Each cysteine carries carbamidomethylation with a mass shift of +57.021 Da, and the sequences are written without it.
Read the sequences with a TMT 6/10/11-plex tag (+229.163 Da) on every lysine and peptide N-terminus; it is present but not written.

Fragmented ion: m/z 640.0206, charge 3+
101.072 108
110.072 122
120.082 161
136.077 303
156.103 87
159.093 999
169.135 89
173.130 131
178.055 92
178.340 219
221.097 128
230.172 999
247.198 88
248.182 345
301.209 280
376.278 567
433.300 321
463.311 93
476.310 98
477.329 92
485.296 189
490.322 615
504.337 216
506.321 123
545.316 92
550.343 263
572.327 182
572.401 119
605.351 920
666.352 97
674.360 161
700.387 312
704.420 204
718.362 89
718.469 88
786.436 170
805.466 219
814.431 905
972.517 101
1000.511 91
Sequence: APSSQNWLTVN[Deamidated]GGK
How sure: 0.99
Modifications: deamidation on N11 | Share of listed intensity explained: 69% | Cleavages seen: 12 of 13 | Taxon: Homo sapiens | Precursor neutral mass: 1917.040 Da | Stretches of unproven order: P2-S3
Identified fragments: 376.278 = y1 | 433.300 = y2 | 490.322 = y3 | 605.351 = y4 | 704.420 = y5 | 805.466 = y6 | 301.209 = b1 | 485.296 = b3 | 572.327 = b4 | 700.387 = b5 | 814.431 = b6 | 1000.511 = b7 | 786.436 = a6 | 972.517 = a7 | 101.072 = imm Q | 159.093 = imm W | 230.172 = cleaved tag

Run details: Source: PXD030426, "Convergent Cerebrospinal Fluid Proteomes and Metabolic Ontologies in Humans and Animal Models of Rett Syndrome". The study's record names Homo sapiens and Rattus norvegicus. Proteins were subjected to digestion with trypsin. Precursors were fragmented using HCD; instrument: Orbitrap Fusion Lumos.